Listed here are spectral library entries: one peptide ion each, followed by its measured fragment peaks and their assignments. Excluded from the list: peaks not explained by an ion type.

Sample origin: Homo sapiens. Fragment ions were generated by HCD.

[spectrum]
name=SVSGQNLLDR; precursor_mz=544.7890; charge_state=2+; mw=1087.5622
# m/z	I(rel) %	Annotation
145.061	3	SG internal
158.093	1	y1-NH3
159.113	100	a2
175.119	16	y1
186.088	1	GQ internal
187.108	35	b2
228.135	1	NL internal
229.118	1	LD internal
256.129	2	b3-H2O
273.120	5	y2-NH3
274.140	7	b3
290.146	15	y2
313.150	2	b4-H2O
379.712	1	y6++
387.160	2	SGQN internal
403.230	23	y3
441.211	1	b5-H2O
442.735	1	y8-H2O++
451.739	4	y8++
459.220	1	b5
516.315	11	y4
535.783	3	parent-H2O++
613.333	2	y5-NH3
630.357	22	y5
668.336	1	b7-H2O
741.394	3	y6-NH3
758.416	6	y6
815.438	19	y7
884.460	3	y8-H2O
885.446	4	y8-NH3
902.470	95	y8
Conf.: almost certain

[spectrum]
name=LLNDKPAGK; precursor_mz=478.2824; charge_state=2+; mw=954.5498
# m/z	I(rel) %	Annotation
129.102	13	y1-H2O
130.086	2	y1-NH3
147.113	6	y1
199.181	100	a2
204.134	6	y2
226.120	2	PAG internal
227.175	41	b2
228.134	1	LN internal
230.077	1	ND internal
244.129	1	DK internal
275.171	1	y3
341.218	5	b3
354.213	6	y4-H2O
365.198	3	y7++
372.224	42	y4
421.743	2	y8++
456.245	7	b4
500.321	18	y5
615.348	15	y6
711.376	6	y7-H2O
712.367	14	y7-NH3
729.389	95	y7
809.450	2	b8
825.446	4	y8-NH3
842.480	9	y8
Conf.: almost certain